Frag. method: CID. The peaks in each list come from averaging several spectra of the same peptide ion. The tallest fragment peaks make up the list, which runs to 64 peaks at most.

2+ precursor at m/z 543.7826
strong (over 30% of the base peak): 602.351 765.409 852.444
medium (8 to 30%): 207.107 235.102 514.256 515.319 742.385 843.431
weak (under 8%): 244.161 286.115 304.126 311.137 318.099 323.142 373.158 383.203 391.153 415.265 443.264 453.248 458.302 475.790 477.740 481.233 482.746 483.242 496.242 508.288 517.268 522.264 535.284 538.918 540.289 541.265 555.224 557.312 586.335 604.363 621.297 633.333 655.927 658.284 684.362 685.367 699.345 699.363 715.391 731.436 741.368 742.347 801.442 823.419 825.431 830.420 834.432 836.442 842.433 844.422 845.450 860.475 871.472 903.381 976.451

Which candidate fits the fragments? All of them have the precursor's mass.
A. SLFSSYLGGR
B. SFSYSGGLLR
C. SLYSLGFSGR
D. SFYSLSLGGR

B fits best. Matched b and y ion counts: 1 for A, 7 for B, 0 for C and 3 for D.

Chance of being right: 0.99
Labelled peaks:
a2	207.107
b2	235.102
b3-H2O	304.126
y7²⁺	383.203
y4	458.302
y5	515.319
y6	602.351
y7	765.409
y8-H2O	834.432
y8	852.444